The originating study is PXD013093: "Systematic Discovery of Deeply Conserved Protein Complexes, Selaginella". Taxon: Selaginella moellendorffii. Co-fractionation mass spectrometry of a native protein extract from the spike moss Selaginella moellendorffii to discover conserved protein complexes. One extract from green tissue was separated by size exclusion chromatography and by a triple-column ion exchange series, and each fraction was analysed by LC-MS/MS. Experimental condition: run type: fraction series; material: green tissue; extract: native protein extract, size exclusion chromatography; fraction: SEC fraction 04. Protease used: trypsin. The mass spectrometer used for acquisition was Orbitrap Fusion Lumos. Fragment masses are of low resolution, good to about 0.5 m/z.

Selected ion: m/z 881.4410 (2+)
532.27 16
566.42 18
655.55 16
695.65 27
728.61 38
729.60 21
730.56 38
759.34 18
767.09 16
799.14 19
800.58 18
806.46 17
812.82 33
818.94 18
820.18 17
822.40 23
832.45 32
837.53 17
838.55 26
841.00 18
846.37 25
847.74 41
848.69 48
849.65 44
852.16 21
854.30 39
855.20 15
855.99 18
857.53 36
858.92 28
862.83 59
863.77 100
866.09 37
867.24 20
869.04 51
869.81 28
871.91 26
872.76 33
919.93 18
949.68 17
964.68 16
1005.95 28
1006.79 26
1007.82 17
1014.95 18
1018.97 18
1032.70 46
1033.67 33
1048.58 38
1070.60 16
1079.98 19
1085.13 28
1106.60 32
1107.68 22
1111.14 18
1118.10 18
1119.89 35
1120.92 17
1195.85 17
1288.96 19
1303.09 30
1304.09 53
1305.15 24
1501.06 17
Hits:
* LTENGQAVDM(+15.99)NVVLDK	90%
Mods: oxidation on M10
Theoretical neutral mass: 1760.8615 Da
Error: +3.4 ppm
Share of listed intensity explained: 5%
Neutral mass: 1760.867 Da
Residues the ladder does not order: L1-A7, D9-K16
Ion assignments: precursor-H2O++ = 872.76, y8 = 949.68, y9 = 1048.58